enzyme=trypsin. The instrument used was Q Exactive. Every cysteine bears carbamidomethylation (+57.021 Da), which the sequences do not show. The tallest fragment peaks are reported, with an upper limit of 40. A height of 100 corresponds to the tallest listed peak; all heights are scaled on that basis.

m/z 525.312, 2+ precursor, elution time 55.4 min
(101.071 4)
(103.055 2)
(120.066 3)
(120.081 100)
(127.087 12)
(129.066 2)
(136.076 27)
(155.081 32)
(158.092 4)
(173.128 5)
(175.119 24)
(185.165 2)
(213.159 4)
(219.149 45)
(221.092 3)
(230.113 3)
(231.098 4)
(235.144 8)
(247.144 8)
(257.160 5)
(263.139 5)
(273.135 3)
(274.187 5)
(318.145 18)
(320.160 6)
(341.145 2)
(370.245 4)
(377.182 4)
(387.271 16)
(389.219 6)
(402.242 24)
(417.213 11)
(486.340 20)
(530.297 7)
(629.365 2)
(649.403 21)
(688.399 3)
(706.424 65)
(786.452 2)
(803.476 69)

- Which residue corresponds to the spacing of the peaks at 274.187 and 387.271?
  gap=113.084; residue=leucine or isoleucine (L/I); residue mass=113.084

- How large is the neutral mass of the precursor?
  That works out to 1048.609 Da: (m/z − 1.00728) × 2.

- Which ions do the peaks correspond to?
  120.081 (imm F), 803.476 (y7+), 706.424 (y6+), 219.149 (a2+), 155.081 (internal PG), 136.076 (imm Y), 175.119 (y1+), 402.242 (y7++), 649.403 (y5+), 486.340 (y4+), 318.145 (internal PGY), 387.271 (y3+), 127.087 (internal PG-CO), 417.213 (internal PGYV), 247.144 (b2+), 235.144 (internal YV-CO), 530.297 (internal PGYVL), 320.160 (internal GYV), 263.139 (internal YV), 274.187 (y2+), 257.160 (y2-NH3+), 158.092 (y1-NH3+), 213.159 (internal VL), 370.245 (y3-NH3+), 221.092 (internal GY), 786.452 (y7-NH3+), 185.165 (internal VL-CO), 629.365 (internal PGYVLV)

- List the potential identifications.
  VFPGYVLVR, very high, 99%

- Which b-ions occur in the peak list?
  b2.

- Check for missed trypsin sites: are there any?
  There are none.

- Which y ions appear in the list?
  y1, y2, y3, y4, y5, y6 and y7.

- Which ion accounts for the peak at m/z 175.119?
  The ion y1+ accounts for m/z 175.119: the last residue (R), charge 1+.